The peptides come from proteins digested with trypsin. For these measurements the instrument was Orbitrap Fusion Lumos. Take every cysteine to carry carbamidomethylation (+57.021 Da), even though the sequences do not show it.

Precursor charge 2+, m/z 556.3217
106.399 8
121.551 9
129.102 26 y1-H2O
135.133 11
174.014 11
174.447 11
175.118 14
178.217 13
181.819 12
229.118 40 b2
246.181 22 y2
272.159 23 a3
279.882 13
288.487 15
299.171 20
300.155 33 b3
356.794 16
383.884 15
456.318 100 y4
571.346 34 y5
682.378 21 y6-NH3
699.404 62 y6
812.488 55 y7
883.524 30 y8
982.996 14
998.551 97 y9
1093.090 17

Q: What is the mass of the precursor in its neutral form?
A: In daltons, 1110.629, from (m/z − 1.00728) × 2.

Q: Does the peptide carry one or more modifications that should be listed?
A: Yes, it has deamidation on N2.

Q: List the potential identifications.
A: IN(+0.98)AIQDPIVK, 99%

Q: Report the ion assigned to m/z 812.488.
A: m/z 812.488 represents y7, namely the last 7 residues (IQDPIVK), charge 1+.

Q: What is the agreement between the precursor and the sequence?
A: Calculation gives m/z 556.3215, hence an error of +0.3 ppm.

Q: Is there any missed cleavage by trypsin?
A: Count: 0.

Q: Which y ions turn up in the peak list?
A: y2, y4, y5, y6, y7, y8 and y9.